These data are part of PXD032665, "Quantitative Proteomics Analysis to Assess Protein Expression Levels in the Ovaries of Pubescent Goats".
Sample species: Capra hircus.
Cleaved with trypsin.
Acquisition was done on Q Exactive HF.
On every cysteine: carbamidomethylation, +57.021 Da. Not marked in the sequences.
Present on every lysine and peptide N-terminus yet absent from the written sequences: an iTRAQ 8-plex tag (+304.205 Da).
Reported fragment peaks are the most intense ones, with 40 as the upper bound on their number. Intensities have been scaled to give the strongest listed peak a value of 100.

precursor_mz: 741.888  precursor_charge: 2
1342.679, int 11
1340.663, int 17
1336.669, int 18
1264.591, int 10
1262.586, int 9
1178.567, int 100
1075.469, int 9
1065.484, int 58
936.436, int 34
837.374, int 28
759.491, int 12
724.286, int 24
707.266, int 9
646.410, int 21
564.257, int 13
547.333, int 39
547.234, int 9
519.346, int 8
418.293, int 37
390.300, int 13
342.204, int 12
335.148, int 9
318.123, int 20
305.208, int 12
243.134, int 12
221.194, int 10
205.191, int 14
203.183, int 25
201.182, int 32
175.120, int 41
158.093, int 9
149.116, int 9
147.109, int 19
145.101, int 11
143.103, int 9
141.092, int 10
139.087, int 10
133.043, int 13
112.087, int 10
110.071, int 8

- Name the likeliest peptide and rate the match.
  - LEVLCTQCR - high

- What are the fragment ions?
    112.087 imm R-17
  133.043 imm C(cam)
  158.093 y1-17
  175.120 y1
  318.123 y2-17
  335.148 y2
  342.204 int EVL
  390.300 a1
  418.293 b1
  519.346 a2
  547.234 y4-17
  547.333 b2
  564.257 y4
  646.410 b3
  707.266 y5-17
  724.286 y5
  759.491 b4
  837.374 y6
  936.436 y7
  1065.484 y8

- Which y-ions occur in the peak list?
  y1, y2, y4, y5, y6, y7 and y8.

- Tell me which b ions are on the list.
  b1, b2, b3 and b4.

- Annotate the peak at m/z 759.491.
  The ion b4 gives the peak at m/z 759.491; it corresponds to the first 4 residues (LEVL), charge 1+.